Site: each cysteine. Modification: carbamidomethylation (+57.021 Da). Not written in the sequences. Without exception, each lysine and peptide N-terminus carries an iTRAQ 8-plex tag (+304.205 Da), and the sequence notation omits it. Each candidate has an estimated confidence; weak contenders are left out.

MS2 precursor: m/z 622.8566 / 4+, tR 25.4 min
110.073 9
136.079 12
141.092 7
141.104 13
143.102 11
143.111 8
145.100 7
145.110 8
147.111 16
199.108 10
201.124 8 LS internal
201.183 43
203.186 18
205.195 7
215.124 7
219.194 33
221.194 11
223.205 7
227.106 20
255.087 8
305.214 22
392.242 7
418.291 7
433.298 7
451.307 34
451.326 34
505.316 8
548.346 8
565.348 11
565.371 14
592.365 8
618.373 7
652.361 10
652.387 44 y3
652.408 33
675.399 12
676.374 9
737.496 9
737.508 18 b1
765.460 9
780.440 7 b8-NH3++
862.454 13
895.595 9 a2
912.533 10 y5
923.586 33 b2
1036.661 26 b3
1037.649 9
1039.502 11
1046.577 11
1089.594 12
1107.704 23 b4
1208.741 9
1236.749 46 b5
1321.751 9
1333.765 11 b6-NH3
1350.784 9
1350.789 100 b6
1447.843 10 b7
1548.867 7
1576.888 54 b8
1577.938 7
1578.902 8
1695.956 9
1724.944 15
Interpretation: KWLAENPEFLSNK [0.99]
Molecular formula: C94[13C]21H182N27[15N]3O30 | Calculated monoisotopic mass: 2487.4254 Da | Mass error: -11.3 ppm | Intensity explained: 39% | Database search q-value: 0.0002 | Precursor neutral mass: 2487.397 Da

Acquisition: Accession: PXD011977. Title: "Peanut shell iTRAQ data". Sampled organism(s): Arachis hypogaea. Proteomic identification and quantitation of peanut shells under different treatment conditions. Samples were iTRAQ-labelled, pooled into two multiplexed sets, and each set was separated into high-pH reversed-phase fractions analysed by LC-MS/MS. The digesting enzyme was trypsin. For these measurements the instrument was TripleTOF 5600.